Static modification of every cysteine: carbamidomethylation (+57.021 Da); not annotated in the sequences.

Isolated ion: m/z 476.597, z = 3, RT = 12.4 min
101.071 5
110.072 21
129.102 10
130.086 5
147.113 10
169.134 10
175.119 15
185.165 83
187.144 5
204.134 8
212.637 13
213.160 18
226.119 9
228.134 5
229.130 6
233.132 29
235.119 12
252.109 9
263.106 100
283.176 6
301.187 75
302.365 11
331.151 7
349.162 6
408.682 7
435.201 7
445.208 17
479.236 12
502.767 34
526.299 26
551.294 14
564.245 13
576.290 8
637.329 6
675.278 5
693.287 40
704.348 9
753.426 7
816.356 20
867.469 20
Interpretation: VINPHNVQPQPGK
Estimated confidence: secure
Molecular formula: C63H102N20O18 | Share of listed intensity explained: 57% | Cleavages seen: 9 of 12 | Stretches of unproven order: V1-I2, V7-Q8, P9-Q10
What each peak is: a2 (185.17) | y3 (301.19) | y9(2+) (502.77) | y5 (526.30) | imm. H (110.07) | y8 (867.47) | b2 (213.16) | y10(2+) (551.29) | internal HNVQ (479.24) | internal PH (235.12) | y1 (147.11) | y1-H2O (129.10) | internal QP (226.12) | internal HN (252.11) | y2 (204.13) | internal PHNVQ (576.29) | y7 (753.43) | y3-H2O (283.18) | internal NPH (349.16) | y6-NH3 (637.33) | internal IN (228.13) | y1-NH3 (130.09) | imm. Q (101.07)

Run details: The sample derives from Legionella pneumophila. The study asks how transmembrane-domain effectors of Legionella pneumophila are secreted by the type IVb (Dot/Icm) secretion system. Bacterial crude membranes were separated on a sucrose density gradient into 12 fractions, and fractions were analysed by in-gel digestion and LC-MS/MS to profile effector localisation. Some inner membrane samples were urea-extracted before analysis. Digested with trypsin. Spectra from Q Exactive, fragmentation method HCD.